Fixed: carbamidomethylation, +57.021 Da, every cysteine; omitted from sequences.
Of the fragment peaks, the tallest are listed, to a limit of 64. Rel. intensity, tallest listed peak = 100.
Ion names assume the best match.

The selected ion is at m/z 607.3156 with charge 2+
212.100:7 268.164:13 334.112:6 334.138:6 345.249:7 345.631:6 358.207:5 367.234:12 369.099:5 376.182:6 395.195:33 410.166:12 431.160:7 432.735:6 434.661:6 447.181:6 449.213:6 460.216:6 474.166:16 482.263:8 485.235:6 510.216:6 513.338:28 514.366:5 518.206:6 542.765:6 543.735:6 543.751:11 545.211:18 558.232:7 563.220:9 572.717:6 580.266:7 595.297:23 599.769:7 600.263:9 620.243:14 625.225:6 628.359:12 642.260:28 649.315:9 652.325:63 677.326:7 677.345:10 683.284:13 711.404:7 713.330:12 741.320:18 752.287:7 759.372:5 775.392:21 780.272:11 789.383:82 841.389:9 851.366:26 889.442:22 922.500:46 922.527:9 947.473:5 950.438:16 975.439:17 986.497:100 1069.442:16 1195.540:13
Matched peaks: int PAV (268.164) | y3 (345.249) | int PAVV (367.234) | int M(ox)DPA (431.160) | int PNM(ox)D (474.166) | y9-NH3^2 (485.235) | y5 (513.338) | y6 (628.359) | b6-H2O (683.284) | y7-CH4SO (711.404) | y7 (775.392) | b8-H2O (851.366) | y8 (889.442) | y9-CH4SO (922.500) | b9-H2O (950.438) | y9 (986.497)
Assignment: QVPNM(ox)DPAVVK
Confidence in the match: 0.99
Formula: C52H88N14O17S
Monoisotopic mass: 1212.6173 Da
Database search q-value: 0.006

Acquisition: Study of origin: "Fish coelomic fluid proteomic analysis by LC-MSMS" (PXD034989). For digestion, trypsin was used. Instrument = timsTOF Pro.